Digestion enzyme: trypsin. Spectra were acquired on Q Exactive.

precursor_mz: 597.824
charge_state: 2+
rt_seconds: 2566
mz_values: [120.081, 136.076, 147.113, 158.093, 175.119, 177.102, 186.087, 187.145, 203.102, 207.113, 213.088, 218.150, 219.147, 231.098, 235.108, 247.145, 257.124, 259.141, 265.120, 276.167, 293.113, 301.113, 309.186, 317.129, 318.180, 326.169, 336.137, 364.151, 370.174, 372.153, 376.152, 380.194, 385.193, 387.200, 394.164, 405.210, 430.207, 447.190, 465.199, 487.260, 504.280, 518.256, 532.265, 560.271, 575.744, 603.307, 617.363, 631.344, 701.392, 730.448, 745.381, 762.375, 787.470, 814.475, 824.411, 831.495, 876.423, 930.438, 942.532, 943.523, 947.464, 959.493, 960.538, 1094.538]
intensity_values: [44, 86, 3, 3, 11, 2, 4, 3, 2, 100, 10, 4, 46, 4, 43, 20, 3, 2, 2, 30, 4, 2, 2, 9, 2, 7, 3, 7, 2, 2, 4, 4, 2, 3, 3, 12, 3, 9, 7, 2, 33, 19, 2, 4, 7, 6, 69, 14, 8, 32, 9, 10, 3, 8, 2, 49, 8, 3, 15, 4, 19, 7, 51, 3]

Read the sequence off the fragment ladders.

Precursor: m/z 597.824; charge: 2+; neutral mass: 1193.633 Da.

In the y series, reading runs from the C-terminus and begins at water plus a proton (19.018):
y1 175.119: +156.101 = R
y2 276.167: +101.048 = T
y3 405.210: +129.043 = E
y4 504.280: +99.070 = V
y5 617.363: +113.083 = L/I
y6 730.448: +113.085 = L/I
y7 831.495: +101.047 = T
y8 960.538: +129.043 = E
From: last y ion; to: whole peptide (MH+); difference: 234.10 = a gap that could be A + Y, or F + S, or H + P

In the b series, reading runs from the N-terminus and begins at a proton (1.007):
b2 235.108: +234.101 = a gap that could be A + Y, or F + S, or H + P
b3 364.151: +129.043 = E
b4 465.199: +101.048 = T

That gives [234.101 Da]ETLLVETR; these steps do not settle the rest. Leu and Ile weigh the same, so both are written L.

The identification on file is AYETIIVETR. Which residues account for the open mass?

234.101 Da is AY, whose residues add up to 234.100.
Calculated mass 1193.629 Da; observed 1193.633 Da.

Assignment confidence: high
Fragment matches:
- Y immonium, 136.076
- y1-NH3, 158.093
- y1, 175.119
- int(ET-CO), 203.102
- a2, 207.113
- int(ET-H2O), 213.088
- int(ET), 231.098
- b2, 235.108
- y2-NH3, 259.141
- int(YE-CO), 265.120
- y2, 276.167
- int(YE), 293.113
- y5++, 309.186
- b3, 364.151
- int(YET-H2O), 376.152
- y3-H2O, 387.200
- int(YET), 394.164
- y3, 405.210
- b4-H2O, 447.190
- b4, 465.199
- y4, 504.280
- b5-H2O, 560.271
- y5, 617.363
- y6, 730.448
- y7-NH3, 814.475
- y7, 831.495
- y8-H2O, 942.532
- y8, 960.538
Probable co-eluting peptide: VFANMIANDAK (2+, m/z 597.30): y1 147.113, y2 218.150, b2 247.145, b3 318.180, y5 518.256, y6 631.344, y8 876.423, y9 947.464, y10 1094.538